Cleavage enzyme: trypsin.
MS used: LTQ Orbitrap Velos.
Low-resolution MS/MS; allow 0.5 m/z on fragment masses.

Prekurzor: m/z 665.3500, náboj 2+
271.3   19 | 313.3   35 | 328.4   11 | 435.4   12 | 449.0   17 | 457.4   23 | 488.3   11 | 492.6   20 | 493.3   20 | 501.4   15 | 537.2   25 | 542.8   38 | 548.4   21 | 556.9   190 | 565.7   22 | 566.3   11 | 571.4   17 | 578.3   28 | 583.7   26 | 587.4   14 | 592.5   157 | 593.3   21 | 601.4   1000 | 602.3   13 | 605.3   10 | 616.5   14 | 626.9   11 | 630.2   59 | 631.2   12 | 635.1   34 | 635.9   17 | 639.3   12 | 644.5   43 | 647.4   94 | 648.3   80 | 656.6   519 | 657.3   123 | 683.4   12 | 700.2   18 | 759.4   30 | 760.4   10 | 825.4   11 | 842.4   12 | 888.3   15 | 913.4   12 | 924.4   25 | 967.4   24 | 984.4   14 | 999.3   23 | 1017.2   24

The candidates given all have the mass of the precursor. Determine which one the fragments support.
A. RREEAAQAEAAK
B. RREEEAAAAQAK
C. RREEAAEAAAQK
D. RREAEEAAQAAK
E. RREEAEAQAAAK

Answer: B
Counting the matched b and y ions gives 8 for A, 16 for B, 13 for C, 10 for D and 10 for E.

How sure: secure
Assignments: b2 313.3; b10^2 556.9; y11-H2O^2 578.3; b11^2 592.5; y7 630.2; y7+i 631.2; precursor-H2O^2 656.6; precursor-NH3^2 657.3; y8 759.4; y8+i 760.4; b9-NH3 967.4